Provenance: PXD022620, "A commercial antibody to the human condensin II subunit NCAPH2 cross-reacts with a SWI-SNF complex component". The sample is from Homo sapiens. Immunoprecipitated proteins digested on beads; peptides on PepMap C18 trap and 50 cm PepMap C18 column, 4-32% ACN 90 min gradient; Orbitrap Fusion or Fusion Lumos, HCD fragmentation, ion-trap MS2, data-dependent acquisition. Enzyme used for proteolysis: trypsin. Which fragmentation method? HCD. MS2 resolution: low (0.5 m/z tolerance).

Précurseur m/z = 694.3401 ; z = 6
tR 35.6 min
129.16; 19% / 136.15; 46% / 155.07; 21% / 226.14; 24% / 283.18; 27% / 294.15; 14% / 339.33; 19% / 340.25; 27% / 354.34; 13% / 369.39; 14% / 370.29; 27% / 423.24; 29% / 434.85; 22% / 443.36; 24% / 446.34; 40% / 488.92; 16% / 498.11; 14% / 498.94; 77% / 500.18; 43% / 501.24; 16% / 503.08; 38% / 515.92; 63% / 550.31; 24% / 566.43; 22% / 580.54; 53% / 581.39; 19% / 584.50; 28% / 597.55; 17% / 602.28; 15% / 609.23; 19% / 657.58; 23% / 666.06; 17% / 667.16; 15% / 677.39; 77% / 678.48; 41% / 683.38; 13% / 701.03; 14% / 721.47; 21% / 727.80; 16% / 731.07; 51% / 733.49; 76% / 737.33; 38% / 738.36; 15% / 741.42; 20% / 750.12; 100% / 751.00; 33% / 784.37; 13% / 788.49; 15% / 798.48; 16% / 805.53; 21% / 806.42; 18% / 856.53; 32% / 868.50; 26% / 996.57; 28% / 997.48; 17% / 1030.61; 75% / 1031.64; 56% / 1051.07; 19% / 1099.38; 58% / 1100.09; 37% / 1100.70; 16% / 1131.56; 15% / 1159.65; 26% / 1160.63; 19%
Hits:
  RHEPYGQQYPGQGPPSGQPPYGGHQPGLYPQQPNYKR 0.99
Theoretical neutral mass: 4159.9790 Da
Precursor mass error: +4.3 ppm
Intensity explained: 59%
Backbone bonds with an ion: 17 of 36
Residues whose order the peaks leave open: R1-H2, P4-Y5, G6-Q7, P10-G11, P15-Q18, P20-Q25, P26-L28, P30-Q31, P33-R37
Assigned peaks: 129.16 [a1], 136.15 [Imm-Y], 294.15 [b2], 339.33 [y5^2+], 423.24 [b3], 434.85 [b7^2+], 498.94 [b8^2+], 515.92 [y8^2+], 580.54 [b9^2+ or y4], 597.55 [y9^2+], 657.58 [b11^2+], 677.39 [y5], 678.48 [y5 13C], 683.38 [b5], 701.03 [y18^3+], 721.47 [b12^2+], 731.07 [y12^2+], 733.49 [y19^3+], 750.12 [b13^2+], 788.49 [y6-NH3], 798.48 [b14^2+], 805.53 [y6], 856.53 [y23^3+], 868.50 [b7], 996.57 [b8], 997.48 [b8 13C], 1030.61 [y8], 1099.38 [y19^2+], 1131.56 [a9], 1159.65 [b9], 1160.63 [b9 13C]